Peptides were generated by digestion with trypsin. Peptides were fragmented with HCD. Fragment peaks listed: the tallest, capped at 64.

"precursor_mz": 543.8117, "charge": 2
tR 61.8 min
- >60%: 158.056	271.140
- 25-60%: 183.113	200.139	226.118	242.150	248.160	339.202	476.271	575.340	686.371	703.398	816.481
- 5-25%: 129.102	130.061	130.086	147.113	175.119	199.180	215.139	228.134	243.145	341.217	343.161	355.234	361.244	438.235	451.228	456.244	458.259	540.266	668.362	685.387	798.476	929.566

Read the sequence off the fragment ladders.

Converting the precursor at m/z 543.8117 (2+) to neutral mass gives 1085.609 Da.

y ions, from the C-terminus, starting at water plus a proton (19.018):
y1 147.113: +128.095 = K
y2 248.160: +101.047 = T
y3 361.244: +113.084 = L/I
y4 476.271: +115.027 = D
y5 575.340: +99.069 = V
y6 703.398: +128.058 = Q
y7 816.481: +113.083 = L/I
y8 929.566: +113.085 = L/I
Remaining mass between the last y ion and MH+: 157.05 = N with the terminal +43.01

b ladder, read from the N-terminal end, beginning with a proton (1.007):
b1 158.056: +157.049 = N with the terminal +43.01
b2 271.140: +113.084 = L/I

It matches (+43.01)-NLLQVDLTK, which is 1085.608 Da by calculation. Telling L from I takes more than these masses.

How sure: 0.99
Peaks accounted for: y1-18 = 129.10; a1 = 130.06; y1-17 = 130.09; y1 = 147.11; b1 = 158.06; QV-28 internal = 200.14; LT internal = 215.14; QV internal = 228.13; LQ internal = 242.15; a2 = 243.15; y2 = 248.16; b2 = 271.14; LQV internal = 341.22; QVD internal = 343.16; LLQ internal = 355.23; y3 = 361.24; LQVD internal = 456.24; y4-18 = 458.26; y4 = 476.27; y5 = 575.34; y6-18 = 685.39; y6-17 = 686.37; y6 = 703.40; y7-18 = 798.48; y7 = 816.48; y8 = 929.57